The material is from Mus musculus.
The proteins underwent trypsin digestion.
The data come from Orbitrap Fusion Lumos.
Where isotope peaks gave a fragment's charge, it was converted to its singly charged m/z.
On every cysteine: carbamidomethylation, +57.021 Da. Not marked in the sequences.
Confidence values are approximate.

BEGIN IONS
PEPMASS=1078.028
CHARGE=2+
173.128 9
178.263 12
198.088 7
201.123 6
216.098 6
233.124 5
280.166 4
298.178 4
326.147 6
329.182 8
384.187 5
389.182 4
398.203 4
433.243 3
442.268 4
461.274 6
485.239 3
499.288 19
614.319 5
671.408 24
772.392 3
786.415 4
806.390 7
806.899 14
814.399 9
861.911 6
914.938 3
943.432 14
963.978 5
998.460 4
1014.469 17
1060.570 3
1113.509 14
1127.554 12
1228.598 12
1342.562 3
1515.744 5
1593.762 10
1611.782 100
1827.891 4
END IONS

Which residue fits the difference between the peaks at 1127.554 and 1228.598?
It works out to 101.044, which fits threonine (T) (residue mass 101.048).

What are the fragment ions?
173.128 is a2 | 198.088 is int(QS-18) | 201.123 is b2 | 216.098 is int(QS) | 329.182 is b3 | 384.187 is int(QPGT) | 398.203 is b4-18 | 442.268 is y4 | 499.288 is y5 | 614.319 is y6 | 806.390 is y16^2 | 806.899 is y16^2 13C | 814.399 is y8 | 861.911 is y17-17^2 | 943.432 is y9 | 1014.469 is y10 | 1127.554 is y11 | 1228.598 is y12 | 1593.762 is y16-18 | 1611.782 is y16

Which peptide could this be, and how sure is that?
SLQSQPGTQTLAEAEDGPPTK [99%]

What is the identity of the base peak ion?
The peak at m/z 1611.782 belongs to y16, i.e. the last 16 residues (PGTQTLAEAEDGPPTK), charge 1+.

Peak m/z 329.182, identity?
Ion b3 is the peak at m/z 329.182: the first 3 residues (SLQ), charge 1+.